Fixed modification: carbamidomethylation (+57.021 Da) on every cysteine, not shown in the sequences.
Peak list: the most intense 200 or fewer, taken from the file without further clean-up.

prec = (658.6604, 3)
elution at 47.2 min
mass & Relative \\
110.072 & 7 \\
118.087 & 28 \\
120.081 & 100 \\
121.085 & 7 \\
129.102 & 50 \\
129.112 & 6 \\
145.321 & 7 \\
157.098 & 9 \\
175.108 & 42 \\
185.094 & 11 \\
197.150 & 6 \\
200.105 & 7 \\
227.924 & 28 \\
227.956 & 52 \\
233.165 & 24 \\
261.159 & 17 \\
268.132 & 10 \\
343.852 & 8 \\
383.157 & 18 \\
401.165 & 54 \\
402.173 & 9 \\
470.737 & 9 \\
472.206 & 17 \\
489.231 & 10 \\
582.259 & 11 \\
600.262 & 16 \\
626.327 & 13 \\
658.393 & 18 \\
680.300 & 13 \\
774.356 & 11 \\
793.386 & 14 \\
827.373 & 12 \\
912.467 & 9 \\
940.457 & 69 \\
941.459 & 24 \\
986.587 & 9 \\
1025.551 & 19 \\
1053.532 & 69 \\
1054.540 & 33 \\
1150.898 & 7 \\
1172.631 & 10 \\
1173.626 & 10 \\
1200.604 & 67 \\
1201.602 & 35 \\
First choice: FLLDHQGELFPSTDAQGV
Confidence: 0.90
PTMs: none; Elemental formula: C89H132N22O29; Explained intensity: 70%; Bond coverage: 8 of 17; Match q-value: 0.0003; Measured neutral mass: 1972.959 Da; Residues the ladder does not order: F1-L2, L3-H5, Q6-E8, P11-T13, D14-Q16
Fragment assignments:
- imm H, 110.072
- y1, 118.087
- imm F, 120.081
- imm F isotope, 121.085
- y2-H2O, 157.098
- y2, 175.108
- internal PS, 185.094
- internal AQ, 200.105
- a2, 233.165
- b2, 261.159
- internal PSTD, 401.165
- internal PSTD isotope, 402.173
- b8^2+, 470.737
- y5-NH3, 472.206
- y5, 489.231
- internal PSTDAQ, 600.262
- b5, 626.327
- y8, 774.356
- b7-H2O, 793.386
- b8, 940.457
- b8 isotope, 941.459
- b9, 1053.532
- b9 isotope, 1054.540
- b10, 1200.604
- b10 isotope, 1201.602

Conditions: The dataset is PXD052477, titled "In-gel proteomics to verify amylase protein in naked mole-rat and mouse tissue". Species in the dataset: Mus musculus and Heterocephalus glaber. Protein cleavage by trypsin. Which instrument and fragmentation? Orbitrap Exploris 480 and HCD.